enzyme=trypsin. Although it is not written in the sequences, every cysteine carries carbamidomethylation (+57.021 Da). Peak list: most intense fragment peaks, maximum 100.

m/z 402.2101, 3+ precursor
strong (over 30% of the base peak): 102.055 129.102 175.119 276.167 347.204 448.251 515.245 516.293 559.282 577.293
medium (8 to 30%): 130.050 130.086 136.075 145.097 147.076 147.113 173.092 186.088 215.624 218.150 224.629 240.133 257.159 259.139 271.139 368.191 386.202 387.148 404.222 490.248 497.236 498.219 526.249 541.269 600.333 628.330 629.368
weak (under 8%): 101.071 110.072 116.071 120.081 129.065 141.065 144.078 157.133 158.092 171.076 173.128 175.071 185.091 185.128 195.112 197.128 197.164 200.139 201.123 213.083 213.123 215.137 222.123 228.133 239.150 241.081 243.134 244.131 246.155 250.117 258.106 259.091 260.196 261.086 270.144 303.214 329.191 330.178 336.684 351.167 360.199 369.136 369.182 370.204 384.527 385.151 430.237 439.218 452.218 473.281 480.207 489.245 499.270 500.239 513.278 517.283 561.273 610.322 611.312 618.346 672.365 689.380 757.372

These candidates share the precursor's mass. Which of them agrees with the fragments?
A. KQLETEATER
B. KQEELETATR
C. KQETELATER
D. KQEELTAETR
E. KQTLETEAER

B: KQEELETATR.

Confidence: secure
Annotated peaks:
y1 175.12
y2 276.17
y3 347.20
y4 448.25
y4²⁺ 224.63
y5 577.29
b2 257.16
b3 386.20
b4 515.25
b5 628.33
b6 757.37
y1-NH3 158.09
y2-NH3 259.14
y3-H2O 329.19
y3-NH3 330.18
y4-H2O 430.24
y4-H2O²⁺ 215.62
y5-H2O 559.28
y6-H2O 672.37
y6-H2O²⁺ 336.68
b2-H2O 239.15
b2-NH3 240.13
b2-H2O²⁺ 120.08
b3-H2O 368.19
b3-NH3²⁺ 185.09
b4-H2O 497.24
b4-NH3 498.22
b5-H2O 610.32
a5 600.33
internal TA-CO 145.10
internal TA 173.09
internal EL-CO 215.14
internal EE-H2O 241.08
internal EL 243.13
internal QE 258.11
internal EE 259.09
internal QEE 387.15
imm(Q) 101.07
imm(E) 102.06